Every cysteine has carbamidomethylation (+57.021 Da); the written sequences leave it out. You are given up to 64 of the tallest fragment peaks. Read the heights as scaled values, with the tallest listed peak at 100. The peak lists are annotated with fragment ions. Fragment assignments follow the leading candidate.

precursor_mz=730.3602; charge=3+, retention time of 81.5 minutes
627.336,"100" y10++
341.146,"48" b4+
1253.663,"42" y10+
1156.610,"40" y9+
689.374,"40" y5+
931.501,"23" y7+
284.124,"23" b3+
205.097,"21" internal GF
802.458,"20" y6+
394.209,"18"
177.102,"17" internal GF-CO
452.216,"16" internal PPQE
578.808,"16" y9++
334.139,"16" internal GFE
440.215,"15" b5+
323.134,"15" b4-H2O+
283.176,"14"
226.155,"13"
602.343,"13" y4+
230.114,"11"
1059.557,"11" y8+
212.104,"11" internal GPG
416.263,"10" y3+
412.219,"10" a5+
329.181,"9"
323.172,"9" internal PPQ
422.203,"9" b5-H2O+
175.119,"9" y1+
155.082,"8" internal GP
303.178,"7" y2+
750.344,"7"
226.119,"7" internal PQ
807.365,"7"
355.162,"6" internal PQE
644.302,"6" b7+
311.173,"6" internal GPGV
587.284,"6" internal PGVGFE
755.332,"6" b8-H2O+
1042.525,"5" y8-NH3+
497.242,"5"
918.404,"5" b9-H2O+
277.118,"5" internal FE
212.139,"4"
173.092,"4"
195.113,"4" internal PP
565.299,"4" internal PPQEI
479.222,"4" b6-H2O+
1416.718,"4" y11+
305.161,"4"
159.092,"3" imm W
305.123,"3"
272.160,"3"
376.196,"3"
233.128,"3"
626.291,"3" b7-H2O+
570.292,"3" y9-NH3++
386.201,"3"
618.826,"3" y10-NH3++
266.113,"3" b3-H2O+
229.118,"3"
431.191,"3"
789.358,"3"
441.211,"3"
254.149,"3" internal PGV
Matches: {"(+42.01)-SGPGVGFEYPPQEISWLQR": "99%"}
Elemental formula: C101H145N25O30 | Calculated mass: 2188.0589 Da | Mass error: -0.1 ppm | Bond coverage: 15 of 18 | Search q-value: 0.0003

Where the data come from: The sample under study is from Verticillium dahliae JR2. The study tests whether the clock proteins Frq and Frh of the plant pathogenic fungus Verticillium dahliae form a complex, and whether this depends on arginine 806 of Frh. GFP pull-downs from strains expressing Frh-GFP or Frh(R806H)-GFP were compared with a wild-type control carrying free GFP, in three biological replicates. Experimental condition: strain: JR2; material: mycelium; medium: simulated xylem medium (liquid); time: 2 days. The proteins underwent trypsin digestion. Spectra were acquired by HCD fragmentation; the instrument was Q Exactive HF.